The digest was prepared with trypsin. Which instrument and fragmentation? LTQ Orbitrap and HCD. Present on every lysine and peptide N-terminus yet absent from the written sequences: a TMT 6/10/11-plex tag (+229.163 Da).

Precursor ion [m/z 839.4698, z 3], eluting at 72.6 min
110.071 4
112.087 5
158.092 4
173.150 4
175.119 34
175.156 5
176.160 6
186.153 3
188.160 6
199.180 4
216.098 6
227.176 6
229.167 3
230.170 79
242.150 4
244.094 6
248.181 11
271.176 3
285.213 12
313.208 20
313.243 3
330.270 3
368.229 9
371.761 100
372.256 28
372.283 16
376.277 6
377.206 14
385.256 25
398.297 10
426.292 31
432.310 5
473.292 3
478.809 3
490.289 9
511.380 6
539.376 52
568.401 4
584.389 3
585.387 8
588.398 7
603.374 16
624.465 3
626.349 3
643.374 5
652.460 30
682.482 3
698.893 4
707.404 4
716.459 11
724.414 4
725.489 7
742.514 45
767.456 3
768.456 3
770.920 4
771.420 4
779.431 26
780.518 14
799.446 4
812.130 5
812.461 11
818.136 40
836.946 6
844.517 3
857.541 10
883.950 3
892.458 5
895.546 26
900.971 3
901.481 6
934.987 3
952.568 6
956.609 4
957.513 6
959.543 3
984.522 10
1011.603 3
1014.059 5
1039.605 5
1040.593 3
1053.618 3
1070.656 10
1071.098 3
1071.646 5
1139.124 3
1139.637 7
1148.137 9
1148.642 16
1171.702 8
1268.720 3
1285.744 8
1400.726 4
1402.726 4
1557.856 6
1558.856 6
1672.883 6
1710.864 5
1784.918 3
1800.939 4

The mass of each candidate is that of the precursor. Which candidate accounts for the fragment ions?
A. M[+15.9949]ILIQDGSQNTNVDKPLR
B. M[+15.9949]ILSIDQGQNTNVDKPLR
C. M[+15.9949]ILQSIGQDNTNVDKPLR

A
For the b and y ions, the match counts are 26 for A, 17 for B and 16 for C.

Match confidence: 99%
Peak annotations: {"112.087": "imm R-NH3", "158.092": "y1-NH3", "175.119": "y1", "230.170": "whole tag", "271.176": "y2-NH3", "368.229": "y3-NH3", "371.761": "y4++", "377.206": "b1", "385.256": "y3", "426.292": "b2-CH4SO", "478.809": "y6++", "490.289": "b2", "539.376": "b3-CH4SO", "568.401": "internal-KPL", "603.374": "b3", "643.374": "y9++", "652.460": "b4-CH4SO", "698.893": "y10-NH3++", "707.404": "y10++", "716.459": "b4", "725.489": "y4-NH3", "742.514": "y4", "770.920": "y12-NH3++", "771.420": "y12-NH3++ isotope", "779.431": "y12++", "780.518": "b5-CH4SO", "818.136": "precursor-CH4SO+++", "836.946": "y13++", "844.517": "b5", "857.541": "y5", "892.458": "y14-NH3++", "895.546": "b6-CH4SO", "900.971": "y14++", "952.568": "b7-CH4SO", "956.609": "y6", "957.513": "y15++", "959.543": "b6", "1014.059": "y16++", "1039.605": "b8-CH4SO", "1053.618": "y7-NH3", "1070.656": "y7", "1171.702": "y8", "1268.720": "y9-NH3", "1285.744": "y9", "1557.856": "y12", "1558.856": "y12 isotope", "1672.883": "y13", "1800.939": "y14"}